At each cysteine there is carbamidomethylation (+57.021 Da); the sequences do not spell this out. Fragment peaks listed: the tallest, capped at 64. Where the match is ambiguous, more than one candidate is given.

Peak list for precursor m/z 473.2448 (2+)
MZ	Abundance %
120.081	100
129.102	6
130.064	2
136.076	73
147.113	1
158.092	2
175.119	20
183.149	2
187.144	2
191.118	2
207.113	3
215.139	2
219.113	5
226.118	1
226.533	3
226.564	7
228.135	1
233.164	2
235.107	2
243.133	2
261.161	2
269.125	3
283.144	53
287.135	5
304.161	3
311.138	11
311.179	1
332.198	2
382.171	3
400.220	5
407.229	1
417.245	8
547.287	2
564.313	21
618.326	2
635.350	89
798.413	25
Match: FYAFLER, probability 99%
PTMs: none
Chemical formula: C47H64N10O11
Calculated mass: 944.4756 Da
Error: -0.6 ppm
Bond coverage: 6 of 6
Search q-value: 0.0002
From protein: Formate hydrogenlyase subunit 3/multisubunit Na+/H+ antiporter, MnhD subunit (Ferpe_2015, H9UEW9)
Residues: 545-551
Measured neutral mass: 944.475 Da
Order not shown by the fragments: none
Fragment ions: 175.119 y1 | 304.161 y2 | 417.245 y3 | 564.313 y4 | 635.350 y5 | 798.413 y6 | 311.138 b2 | 382.171 b3 | 158.092 y1-NH3 | 287.135 y2-NH3 | 400.220 y3-NH3 | 547.287 y4-NH3 | 618.326 y5-NH3 | 283.144 a2 | 191.118 int. AF-CO | 207.113 int. YA-CO | 215.139 int. LE-CO | 219.113 int. AF | 233.164 int. FL-CO | 235.107 int. YA | 243.133 int. LE | 261.161 int. FL | 332.198 int. AFL | 120.081 immonium F | 136.076 immonium Y

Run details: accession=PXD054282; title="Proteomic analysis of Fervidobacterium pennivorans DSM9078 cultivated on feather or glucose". The origin of the sample is Fervidobacterium pennivorans DSM 9078. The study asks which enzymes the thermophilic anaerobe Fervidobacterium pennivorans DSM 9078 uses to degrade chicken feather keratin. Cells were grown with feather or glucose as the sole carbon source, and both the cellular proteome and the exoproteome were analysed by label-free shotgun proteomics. The sample: strain: DSM 9078; genome: CP003260. Proteins were subjected to digestion with trypsin. Acquired on Orbitrap Exploris 480.